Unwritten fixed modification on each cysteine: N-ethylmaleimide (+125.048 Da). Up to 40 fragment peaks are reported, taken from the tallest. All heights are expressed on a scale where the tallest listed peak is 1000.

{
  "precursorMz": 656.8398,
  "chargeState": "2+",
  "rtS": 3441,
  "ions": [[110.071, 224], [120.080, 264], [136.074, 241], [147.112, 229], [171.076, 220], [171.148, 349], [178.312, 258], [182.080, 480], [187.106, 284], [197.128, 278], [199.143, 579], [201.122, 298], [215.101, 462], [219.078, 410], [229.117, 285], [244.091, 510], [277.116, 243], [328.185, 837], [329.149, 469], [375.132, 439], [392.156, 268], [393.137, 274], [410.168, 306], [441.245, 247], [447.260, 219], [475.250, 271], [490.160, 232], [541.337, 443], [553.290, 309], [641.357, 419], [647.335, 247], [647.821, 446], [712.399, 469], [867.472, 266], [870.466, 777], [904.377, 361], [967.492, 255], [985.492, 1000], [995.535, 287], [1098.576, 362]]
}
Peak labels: 110.071: imm. H; 187.106: a2; 215.101: b2; 328.185: b3; 441.245: y4; 641.357: y6; 712.399: y7; 870.466: y9; 985.492: y10; 1098.576: y11
Rank 1: VDIDGTATVLTAH 99%
Monoisotopic mass: 1311.6670 Da | Mass error: -1.5 ppm | Backbone bonds with an ion: 6 of 12 | Precursor neutral mass: 1311.665 Da | Termini: one end was not made by the enzyme

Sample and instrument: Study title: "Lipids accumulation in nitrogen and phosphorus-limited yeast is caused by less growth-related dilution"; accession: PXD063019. Species in the dataset: Yarrowia lipolytica and Rhodotorula toruloides. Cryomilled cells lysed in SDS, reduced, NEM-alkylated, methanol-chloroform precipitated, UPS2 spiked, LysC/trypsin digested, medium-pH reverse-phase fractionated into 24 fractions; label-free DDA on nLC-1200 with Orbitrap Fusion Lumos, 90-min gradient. Sample conditions: strain: IFO0880; material: cells; method: label-free data-dependent acquisition, Orbitrap Fusion Lumos. The sample was digested using trypsin. Fragmentation by HCD.